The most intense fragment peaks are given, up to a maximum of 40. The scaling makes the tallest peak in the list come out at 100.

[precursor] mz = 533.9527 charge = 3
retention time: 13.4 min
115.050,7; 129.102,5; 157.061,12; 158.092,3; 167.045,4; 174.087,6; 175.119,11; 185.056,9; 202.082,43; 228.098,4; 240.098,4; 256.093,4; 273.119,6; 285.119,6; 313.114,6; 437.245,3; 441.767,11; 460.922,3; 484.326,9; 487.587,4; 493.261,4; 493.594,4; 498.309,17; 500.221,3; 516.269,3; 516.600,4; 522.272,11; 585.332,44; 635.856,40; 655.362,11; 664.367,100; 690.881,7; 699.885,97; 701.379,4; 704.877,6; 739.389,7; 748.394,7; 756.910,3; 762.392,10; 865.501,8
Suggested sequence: SNAGTC(+71.04)INQRPIVR
Confidence: 90%
Formula: C65H114N24O21S
Intensity explained: 80%
Bonds covered: 9 of 13
Precursor neutral mass: 1598.836 Da
Order taken from the database: N8-R10, P11-V13
Identified fragments: {"y1": 175.119, "y4": 484.326, "y7²⁺": 441.767, "y8²⁺": 498.309, "y9²⁺": 585.332, "y10²⁺": 635.856, "y11²⁺": 664.367, "y12²⁺": 699.885, "y13²⁺": 756.910, "b2": 202.082, "b3": 273.119, "y1-NH3": 158.092, "y7-NH3": 865.501, "y11-H2O²⁺": 655.362, "y12-H2O²⁺": 690.881, "y13-NH3²⁺": 748.394, "b2-NH3": 185.056, "b3-NH3": 256.093, "b4-NH3": 313.114, "a2": 174.087}

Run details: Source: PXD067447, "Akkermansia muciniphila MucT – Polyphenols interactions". Organism of origin: Akkermansia muciniphila ATCC BAA-835. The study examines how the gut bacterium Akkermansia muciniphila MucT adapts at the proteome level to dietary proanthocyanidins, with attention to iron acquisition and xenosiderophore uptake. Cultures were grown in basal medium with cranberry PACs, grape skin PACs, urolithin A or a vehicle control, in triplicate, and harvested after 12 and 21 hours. Conditions of this sample: strain: MucT (ATCC BAA-835); material: cells; medium: basal medium; treatment: vehicle control; time: 21 h. Proteins were subjected to digestion with trypsin. MS2 spectra: HCD, acquired on Orbitrap Exploris 480.